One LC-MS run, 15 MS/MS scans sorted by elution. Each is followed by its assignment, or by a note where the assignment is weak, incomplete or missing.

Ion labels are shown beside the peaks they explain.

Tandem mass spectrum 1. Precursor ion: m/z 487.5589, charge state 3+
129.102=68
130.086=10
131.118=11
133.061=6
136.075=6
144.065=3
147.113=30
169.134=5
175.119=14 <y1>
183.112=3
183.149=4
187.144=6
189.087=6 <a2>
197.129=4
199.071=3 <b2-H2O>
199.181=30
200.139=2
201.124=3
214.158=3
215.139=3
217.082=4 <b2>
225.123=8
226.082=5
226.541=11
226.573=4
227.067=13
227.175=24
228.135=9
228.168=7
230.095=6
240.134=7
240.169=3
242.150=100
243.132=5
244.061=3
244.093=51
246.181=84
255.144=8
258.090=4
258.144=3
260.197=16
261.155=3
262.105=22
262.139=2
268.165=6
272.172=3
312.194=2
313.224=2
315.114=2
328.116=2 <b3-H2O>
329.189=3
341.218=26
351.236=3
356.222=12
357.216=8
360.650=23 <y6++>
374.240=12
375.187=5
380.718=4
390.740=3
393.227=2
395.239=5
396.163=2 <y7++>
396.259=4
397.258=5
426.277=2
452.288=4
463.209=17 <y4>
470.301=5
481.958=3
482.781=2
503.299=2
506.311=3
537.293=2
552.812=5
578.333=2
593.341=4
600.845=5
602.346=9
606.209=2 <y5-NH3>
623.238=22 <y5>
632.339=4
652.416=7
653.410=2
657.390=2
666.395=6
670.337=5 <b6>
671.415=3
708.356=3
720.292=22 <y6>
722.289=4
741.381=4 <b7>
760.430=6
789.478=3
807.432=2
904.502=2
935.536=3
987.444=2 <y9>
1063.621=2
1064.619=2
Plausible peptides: {"DTEKPVAPC(cam)GAC(cam)R": "high, 90%"}

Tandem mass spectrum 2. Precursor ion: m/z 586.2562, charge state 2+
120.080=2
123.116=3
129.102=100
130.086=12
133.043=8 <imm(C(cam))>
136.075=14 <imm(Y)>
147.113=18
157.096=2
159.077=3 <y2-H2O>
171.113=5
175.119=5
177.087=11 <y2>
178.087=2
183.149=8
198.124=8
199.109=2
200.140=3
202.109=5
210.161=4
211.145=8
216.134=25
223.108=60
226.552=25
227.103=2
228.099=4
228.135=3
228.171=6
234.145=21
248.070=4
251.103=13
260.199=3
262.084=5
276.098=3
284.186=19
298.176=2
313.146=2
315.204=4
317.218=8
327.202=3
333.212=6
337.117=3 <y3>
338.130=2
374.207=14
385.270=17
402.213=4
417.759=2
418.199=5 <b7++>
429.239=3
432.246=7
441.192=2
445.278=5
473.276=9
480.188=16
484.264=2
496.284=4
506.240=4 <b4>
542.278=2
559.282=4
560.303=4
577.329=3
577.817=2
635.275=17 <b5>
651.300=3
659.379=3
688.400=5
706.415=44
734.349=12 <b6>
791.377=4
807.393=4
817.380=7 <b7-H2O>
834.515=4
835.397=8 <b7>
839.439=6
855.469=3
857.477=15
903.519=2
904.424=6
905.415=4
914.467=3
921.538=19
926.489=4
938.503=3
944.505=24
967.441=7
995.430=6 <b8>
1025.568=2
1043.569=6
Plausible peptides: {"RGYEEVTC(cam)SA": "moderate, 70%"}

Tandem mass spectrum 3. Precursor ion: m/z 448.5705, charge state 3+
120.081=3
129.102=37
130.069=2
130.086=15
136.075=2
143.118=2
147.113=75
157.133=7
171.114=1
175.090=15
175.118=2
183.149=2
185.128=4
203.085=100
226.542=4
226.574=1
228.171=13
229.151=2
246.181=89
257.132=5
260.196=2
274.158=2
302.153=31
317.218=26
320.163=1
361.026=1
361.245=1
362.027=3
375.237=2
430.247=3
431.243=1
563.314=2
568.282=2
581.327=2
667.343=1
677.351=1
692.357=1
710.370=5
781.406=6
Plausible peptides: unassigned

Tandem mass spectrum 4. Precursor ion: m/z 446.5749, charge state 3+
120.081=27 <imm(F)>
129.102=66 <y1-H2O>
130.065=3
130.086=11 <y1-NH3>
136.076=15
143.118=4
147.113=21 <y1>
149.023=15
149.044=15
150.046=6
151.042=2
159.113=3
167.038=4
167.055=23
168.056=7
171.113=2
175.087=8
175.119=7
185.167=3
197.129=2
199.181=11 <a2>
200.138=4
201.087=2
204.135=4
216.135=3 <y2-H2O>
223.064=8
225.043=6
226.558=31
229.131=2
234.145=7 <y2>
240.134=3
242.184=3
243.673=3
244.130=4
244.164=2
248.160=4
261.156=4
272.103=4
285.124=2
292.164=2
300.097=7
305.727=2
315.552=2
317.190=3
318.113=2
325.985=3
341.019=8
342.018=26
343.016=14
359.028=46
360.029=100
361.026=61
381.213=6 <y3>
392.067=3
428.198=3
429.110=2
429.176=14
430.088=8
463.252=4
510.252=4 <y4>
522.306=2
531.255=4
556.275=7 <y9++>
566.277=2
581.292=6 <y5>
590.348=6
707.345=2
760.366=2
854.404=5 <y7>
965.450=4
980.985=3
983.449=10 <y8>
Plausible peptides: {"IIKEAW(ox)AEFSK": "moderate, 75%"}

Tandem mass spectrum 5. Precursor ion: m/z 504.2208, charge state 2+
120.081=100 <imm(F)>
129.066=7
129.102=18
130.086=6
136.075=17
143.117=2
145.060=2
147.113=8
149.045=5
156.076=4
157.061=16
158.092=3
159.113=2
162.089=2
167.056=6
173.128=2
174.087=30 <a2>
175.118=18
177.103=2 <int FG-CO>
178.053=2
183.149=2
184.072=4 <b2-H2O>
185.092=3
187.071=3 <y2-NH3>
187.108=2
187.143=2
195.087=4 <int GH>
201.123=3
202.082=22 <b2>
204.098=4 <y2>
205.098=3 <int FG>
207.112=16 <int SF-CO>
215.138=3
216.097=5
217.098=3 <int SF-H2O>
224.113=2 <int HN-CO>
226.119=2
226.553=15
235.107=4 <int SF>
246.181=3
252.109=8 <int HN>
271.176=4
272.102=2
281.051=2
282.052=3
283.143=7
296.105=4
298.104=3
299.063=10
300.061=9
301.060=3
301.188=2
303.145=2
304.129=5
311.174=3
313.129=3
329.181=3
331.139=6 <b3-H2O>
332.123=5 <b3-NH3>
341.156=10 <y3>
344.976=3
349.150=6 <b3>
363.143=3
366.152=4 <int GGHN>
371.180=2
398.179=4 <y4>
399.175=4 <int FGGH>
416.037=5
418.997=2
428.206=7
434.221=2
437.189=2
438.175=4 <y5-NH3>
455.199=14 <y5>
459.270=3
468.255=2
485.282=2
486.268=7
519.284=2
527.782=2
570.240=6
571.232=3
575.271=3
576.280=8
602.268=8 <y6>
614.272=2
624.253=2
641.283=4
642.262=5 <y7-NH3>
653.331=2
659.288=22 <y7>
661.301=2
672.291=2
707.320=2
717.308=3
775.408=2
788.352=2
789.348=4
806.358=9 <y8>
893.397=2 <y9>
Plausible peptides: {"NSFGFGGHNA": "very high, 99%"}

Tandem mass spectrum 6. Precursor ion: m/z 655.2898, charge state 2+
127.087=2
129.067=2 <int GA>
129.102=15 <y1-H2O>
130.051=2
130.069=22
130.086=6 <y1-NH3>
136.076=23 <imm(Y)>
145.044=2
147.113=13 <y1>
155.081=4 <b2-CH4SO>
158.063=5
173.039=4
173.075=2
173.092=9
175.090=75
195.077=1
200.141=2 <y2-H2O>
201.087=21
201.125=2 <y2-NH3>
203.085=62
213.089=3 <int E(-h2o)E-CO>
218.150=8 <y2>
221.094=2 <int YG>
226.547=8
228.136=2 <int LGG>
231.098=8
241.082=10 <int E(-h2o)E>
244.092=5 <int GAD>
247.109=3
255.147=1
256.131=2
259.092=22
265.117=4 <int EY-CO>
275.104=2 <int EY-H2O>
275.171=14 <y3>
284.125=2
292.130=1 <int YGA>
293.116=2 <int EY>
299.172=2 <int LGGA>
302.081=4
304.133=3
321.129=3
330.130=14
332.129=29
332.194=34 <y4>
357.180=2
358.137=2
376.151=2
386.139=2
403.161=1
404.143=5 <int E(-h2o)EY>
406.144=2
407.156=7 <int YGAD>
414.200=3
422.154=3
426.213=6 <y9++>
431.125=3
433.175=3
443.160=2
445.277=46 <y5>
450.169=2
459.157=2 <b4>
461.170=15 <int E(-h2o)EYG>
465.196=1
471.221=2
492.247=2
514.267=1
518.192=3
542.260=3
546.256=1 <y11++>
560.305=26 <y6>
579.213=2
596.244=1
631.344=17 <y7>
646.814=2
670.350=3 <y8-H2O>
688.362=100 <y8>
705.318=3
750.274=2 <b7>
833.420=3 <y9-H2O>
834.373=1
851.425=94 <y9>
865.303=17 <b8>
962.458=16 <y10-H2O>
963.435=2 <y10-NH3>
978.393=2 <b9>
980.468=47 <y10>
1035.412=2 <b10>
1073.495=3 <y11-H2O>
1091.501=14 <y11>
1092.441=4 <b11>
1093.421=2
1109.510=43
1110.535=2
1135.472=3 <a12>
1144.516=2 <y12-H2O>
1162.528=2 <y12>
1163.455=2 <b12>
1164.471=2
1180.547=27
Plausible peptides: {"M(ox)AE(-h2o)EYGADLGGAK": "high, 85%"}

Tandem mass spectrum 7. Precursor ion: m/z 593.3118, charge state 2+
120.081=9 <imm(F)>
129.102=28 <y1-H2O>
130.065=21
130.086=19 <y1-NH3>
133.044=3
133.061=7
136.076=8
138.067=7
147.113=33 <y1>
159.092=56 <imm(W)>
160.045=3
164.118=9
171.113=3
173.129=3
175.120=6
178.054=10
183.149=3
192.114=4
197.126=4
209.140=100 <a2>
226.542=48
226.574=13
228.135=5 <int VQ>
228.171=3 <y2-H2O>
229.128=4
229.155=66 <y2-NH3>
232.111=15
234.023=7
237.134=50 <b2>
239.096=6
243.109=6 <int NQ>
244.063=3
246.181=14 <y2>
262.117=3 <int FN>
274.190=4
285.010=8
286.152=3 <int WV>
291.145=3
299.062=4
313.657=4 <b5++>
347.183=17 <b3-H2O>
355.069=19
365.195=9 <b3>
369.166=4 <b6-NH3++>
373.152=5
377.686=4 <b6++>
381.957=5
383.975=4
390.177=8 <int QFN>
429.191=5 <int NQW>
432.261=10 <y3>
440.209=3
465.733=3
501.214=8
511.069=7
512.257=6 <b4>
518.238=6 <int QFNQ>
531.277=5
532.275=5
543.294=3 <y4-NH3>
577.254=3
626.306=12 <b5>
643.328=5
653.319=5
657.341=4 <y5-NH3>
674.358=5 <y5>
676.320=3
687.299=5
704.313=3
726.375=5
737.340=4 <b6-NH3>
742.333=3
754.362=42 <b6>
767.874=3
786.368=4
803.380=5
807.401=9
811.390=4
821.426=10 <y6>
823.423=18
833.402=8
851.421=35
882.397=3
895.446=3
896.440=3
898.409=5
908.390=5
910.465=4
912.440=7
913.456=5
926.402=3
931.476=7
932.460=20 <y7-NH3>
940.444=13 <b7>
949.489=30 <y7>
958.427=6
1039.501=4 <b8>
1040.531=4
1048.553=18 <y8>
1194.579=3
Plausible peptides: {"HVQFNQWVK": "very high, 99%"}

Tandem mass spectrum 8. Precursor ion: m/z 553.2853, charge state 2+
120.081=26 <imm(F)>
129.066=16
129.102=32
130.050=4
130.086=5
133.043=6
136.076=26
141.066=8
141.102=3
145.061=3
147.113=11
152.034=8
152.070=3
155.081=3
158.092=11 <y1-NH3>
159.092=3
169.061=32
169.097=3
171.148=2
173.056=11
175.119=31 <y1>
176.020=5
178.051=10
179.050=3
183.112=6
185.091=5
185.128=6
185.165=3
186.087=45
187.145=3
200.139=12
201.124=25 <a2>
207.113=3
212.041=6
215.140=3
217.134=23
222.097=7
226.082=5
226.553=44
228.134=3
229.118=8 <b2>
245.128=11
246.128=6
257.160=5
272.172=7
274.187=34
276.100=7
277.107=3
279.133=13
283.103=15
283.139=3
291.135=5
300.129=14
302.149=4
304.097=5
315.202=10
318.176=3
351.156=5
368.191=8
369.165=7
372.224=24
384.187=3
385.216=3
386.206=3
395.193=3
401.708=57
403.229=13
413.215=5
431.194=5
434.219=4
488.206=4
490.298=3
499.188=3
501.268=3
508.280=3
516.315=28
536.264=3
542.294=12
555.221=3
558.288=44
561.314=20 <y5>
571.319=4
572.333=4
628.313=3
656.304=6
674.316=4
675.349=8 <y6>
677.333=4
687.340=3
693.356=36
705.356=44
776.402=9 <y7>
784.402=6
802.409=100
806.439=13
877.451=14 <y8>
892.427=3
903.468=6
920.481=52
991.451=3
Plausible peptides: {"DLTTNPAFAR": "low, 50%"}

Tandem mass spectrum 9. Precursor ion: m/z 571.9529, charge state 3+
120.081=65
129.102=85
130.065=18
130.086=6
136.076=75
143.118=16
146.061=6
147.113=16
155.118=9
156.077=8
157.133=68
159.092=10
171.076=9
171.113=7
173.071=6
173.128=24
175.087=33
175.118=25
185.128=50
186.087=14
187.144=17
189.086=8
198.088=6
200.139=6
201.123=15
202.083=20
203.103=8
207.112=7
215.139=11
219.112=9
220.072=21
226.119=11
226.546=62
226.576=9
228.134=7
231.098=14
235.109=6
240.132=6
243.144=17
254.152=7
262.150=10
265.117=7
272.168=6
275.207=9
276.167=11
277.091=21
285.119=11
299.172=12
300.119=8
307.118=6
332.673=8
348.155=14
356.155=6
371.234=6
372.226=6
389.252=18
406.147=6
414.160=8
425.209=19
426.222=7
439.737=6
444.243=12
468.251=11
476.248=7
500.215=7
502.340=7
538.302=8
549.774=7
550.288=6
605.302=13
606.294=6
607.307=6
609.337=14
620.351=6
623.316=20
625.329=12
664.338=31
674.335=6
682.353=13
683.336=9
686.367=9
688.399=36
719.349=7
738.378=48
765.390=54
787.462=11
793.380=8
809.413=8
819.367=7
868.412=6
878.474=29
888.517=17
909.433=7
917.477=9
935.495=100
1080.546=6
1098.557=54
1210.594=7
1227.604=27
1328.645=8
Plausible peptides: no peptide assigned

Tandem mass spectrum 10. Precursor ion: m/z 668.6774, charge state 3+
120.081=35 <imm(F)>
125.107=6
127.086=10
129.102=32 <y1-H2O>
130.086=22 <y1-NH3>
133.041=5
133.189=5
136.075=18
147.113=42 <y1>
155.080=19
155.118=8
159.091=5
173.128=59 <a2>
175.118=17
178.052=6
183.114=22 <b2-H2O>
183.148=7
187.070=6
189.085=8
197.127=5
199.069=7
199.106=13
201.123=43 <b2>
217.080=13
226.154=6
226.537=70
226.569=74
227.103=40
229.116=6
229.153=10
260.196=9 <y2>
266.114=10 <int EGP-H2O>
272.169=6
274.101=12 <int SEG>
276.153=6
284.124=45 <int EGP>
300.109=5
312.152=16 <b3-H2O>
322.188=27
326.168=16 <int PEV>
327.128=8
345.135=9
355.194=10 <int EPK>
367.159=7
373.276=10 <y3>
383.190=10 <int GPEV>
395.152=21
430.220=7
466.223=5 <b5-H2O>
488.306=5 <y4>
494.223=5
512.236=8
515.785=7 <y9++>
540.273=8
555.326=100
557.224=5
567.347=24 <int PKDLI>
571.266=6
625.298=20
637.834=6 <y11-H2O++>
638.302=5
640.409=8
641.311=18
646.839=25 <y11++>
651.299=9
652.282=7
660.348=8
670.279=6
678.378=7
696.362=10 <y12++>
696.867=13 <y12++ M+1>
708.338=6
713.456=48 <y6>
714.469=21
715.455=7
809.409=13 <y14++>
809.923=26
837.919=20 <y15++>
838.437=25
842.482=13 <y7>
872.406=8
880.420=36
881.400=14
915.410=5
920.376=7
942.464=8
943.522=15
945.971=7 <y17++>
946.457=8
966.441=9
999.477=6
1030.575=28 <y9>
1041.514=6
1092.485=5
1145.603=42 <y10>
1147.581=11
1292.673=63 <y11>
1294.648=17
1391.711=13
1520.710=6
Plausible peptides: {"LSEGPEVFDSTEPKDLIK": "very high, 99%"}

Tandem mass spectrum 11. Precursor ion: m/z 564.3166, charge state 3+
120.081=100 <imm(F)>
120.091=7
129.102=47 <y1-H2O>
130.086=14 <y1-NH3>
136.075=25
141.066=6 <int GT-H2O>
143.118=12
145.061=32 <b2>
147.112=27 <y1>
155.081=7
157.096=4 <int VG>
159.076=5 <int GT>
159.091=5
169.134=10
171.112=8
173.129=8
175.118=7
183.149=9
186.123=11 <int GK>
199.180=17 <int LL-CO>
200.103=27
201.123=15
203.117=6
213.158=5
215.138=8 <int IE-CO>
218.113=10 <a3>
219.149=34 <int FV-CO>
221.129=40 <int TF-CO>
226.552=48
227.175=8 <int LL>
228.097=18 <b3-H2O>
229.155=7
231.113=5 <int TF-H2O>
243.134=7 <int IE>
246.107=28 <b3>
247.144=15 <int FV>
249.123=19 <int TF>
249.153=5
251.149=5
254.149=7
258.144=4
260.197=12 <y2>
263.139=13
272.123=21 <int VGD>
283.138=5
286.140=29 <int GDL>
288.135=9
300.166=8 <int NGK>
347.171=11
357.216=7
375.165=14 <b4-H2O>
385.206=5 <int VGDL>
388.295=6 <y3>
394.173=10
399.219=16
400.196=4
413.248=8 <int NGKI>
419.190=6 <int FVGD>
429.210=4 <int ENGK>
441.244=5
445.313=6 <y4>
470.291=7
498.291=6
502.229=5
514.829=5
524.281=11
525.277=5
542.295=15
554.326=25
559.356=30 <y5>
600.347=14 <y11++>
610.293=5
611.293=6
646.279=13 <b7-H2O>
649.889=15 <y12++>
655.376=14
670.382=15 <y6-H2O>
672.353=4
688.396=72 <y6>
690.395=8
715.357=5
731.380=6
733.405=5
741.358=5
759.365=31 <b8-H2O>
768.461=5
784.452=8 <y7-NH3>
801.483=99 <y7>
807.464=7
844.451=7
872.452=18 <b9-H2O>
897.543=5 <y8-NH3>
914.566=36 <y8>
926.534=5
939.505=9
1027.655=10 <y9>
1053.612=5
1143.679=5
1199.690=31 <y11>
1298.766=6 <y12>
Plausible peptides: {"SGTFVGDLLIENGKIK": "very high, 99%"}

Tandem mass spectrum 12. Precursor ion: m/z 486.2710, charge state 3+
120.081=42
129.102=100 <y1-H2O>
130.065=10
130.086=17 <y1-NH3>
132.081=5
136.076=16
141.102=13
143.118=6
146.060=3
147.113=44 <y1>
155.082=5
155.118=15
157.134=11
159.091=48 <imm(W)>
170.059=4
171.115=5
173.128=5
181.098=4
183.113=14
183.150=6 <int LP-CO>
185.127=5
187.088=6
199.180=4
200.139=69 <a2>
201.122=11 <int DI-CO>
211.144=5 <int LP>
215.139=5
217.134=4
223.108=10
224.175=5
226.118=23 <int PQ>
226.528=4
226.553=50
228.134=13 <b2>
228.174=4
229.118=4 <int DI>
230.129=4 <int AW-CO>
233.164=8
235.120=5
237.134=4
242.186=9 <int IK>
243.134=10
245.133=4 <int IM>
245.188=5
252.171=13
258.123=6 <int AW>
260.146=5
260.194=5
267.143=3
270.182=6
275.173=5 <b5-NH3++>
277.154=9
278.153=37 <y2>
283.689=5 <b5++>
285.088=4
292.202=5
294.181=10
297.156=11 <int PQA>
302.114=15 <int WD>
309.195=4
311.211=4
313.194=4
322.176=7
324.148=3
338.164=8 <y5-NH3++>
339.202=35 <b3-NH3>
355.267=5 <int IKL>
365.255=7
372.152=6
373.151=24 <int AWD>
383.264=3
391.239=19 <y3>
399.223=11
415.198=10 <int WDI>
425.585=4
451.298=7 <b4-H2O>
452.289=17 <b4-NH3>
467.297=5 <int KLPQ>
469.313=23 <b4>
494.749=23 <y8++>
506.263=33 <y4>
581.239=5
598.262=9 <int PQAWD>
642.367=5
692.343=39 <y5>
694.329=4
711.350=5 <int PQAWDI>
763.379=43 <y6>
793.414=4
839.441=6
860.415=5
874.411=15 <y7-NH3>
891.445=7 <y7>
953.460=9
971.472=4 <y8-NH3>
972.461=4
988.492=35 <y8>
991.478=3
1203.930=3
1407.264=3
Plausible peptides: {"NIKLPQAWDIMK": "very high, 99%"}

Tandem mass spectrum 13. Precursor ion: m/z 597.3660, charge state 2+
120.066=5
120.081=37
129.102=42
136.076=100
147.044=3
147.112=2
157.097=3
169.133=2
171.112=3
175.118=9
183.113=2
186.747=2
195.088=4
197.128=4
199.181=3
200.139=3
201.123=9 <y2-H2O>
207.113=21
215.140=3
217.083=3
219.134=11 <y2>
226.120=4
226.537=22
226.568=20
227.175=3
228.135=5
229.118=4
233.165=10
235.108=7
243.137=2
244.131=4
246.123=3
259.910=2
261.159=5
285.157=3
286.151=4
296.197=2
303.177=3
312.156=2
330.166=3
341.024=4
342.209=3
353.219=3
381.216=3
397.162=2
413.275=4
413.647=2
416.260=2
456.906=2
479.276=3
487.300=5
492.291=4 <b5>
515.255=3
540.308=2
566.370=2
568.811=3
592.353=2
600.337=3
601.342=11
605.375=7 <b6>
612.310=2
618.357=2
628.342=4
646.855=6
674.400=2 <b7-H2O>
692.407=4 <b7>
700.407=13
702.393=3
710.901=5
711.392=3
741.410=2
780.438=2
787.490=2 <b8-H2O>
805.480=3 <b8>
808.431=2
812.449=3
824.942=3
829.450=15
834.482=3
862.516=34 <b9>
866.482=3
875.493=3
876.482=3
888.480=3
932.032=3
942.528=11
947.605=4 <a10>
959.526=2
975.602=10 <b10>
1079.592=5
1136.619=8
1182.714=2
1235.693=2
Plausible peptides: {"IAHGILSLGIIS": "moderate, 80%"}

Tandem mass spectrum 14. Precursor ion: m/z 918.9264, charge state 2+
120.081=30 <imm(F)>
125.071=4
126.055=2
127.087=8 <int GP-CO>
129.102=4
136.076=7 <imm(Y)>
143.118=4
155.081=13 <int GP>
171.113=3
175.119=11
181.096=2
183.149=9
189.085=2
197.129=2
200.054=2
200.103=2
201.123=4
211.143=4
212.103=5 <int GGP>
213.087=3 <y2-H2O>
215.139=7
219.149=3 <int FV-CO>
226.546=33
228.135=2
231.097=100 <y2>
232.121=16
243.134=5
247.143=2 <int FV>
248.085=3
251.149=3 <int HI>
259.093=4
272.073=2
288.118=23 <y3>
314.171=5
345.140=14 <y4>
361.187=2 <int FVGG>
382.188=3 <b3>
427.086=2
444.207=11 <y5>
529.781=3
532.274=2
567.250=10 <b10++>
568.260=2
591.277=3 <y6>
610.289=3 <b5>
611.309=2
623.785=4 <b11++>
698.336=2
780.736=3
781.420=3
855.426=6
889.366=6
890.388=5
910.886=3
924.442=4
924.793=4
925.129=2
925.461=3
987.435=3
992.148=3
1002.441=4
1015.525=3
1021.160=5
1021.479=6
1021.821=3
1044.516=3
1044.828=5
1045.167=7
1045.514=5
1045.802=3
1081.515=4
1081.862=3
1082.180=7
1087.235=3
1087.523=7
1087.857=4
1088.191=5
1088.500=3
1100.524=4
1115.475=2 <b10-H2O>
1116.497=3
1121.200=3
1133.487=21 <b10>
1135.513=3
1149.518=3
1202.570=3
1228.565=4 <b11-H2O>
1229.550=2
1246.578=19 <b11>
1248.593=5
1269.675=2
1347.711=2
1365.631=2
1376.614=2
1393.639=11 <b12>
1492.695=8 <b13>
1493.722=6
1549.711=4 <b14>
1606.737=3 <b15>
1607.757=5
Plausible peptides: {"FPHIDSGTYDIFVGGPD": "very high, 99%"}

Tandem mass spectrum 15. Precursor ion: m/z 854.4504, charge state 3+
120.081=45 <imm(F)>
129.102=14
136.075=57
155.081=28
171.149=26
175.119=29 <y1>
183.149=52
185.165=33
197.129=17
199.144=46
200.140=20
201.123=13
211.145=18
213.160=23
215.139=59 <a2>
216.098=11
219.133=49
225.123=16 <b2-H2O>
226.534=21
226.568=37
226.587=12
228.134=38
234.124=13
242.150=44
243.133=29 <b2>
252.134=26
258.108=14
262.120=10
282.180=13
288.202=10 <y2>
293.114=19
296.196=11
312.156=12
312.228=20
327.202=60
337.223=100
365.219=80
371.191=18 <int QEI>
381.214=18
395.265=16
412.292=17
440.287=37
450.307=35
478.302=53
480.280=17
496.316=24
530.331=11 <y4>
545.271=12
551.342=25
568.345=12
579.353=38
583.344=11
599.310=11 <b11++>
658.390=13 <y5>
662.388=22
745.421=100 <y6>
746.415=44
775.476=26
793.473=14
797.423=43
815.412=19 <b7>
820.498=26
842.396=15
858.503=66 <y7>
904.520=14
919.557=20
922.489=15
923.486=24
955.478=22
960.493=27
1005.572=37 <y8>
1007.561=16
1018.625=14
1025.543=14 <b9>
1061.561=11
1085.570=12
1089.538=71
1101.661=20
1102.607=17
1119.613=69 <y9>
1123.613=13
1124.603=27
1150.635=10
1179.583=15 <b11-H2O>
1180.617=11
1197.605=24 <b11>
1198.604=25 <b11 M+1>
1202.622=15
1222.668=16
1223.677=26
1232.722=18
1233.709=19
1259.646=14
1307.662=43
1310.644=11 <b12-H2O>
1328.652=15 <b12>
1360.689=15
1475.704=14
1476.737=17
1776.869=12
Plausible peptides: {"ELLSKDEPIGDMLNFISQEILR picked at isotope +1": "very high, 99%"}

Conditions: Sample origin: Fervidobacterium pennivorans DSM 9078. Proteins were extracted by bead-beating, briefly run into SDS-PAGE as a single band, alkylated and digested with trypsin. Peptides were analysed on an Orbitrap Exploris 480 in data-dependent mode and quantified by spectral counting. Conditions of this sample: strain: DSM 9078; genome: CP003260. Protease used: trypsin. The peptides were measured on Orbitrap Exploris 480.